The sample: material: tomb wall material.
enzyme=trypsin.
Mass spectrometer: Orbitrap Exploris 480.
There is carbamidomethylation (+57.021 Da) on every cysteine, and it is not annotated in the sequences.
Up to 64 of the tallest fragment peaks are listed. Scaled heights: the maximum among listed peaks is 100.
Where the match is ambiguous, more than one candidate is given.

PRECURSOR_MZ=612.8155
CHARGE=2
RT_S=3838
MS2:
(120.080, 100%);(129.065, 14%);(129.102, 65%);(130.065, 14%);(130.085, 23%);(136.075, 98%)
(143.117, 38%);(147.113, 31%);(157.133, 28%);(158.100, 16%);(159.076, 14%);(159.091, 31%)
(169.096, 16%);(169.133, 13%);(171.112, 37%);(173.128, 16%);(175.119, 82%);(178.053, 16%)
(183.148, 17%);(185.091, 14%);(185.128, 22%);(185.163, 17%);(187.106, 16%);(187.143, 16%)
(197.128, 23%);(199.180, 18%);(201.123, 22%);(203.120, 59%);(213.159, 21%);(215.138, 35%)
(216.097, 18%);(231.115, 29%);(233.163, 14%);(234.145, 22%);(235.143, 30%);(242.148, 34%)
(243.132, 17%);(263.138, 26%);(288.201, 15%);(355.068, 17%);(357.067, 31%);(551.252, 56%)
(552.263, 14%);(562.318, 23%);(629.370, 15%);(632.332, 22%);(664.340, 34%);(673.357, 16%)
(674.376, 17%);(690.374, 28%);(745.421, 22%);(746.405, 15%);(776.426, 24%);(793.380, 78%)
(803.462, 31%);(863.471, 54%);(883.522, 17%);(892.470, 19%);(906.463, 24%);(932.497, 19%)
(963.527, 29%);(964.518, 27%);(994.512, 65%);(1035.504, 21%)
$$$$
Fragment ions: y1 +K = 147.113, y6 = 674.376, b5 = 551.252, b6 +L = 664.340, b8 +LE = 906.463, y1-H2O = 129.102, y1-NH3 = 130.085, y2-NH3 = 187.106
Plausible peptides: {"QVGEHLLEDGK": "90%"}
Formula: C52H85N15O19
Monoisotopic mass: 1223.6146 Da
Mass error: +1.5 ppm
Share of listed intensity explained: 14%
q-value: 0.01
Stretches of unproven order: Q1-H5, L7-E8, D9-G10